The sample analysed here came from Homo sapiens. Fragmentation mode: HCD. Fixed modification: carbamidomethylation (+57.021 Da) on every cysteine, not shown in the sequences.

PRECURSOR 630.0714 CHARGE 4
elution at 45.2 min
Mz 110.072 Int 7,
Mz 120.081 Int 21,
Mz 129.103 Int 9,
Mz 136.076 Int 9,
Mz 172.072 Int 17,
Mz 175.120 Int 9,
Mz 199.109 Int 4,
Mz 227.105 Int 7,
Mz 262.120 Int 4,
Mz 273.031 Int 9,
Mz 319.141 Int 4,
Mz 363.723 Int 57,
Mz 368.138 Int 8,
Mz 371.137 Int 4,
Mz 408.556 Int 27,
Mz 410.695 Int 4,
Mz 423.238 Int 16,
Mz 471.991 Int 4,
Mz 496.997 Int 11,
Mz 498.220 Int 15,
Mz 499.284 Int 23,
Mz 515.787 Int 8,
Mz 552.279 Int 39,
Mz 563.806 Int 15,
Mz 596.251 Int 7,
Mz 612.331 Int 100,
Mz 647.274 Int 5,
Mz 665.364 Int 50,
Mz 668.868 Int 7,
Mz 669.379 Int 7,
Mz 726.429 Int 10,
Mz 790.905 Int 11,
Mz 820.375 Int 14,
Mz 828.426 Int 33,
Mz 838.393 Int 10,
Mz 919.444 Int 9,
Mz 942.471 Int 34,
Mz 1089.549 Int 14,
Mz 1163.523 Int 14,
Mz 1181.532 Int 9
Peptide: [Carbamyl]-LYREAPIDKKGNFNYIEFTR
Estimated probability: 0.90
Other candidates: none found
Monoisotopic mass: 2516.2812 Da; Share of listed intensity explained: 36%; Measured neutral mass: 2516.256 Da; Order not shown by the fragments: L1-N12, F18-T19
Interpreted peaks:
175.120	y1
423.238	y3
552.279	y4
665.364	y5
828.426	y6
942.471	y7
1089.549	y8
129.103	a1
319.141	int(GNF)
120.081	immonium F
136.076	immonium Y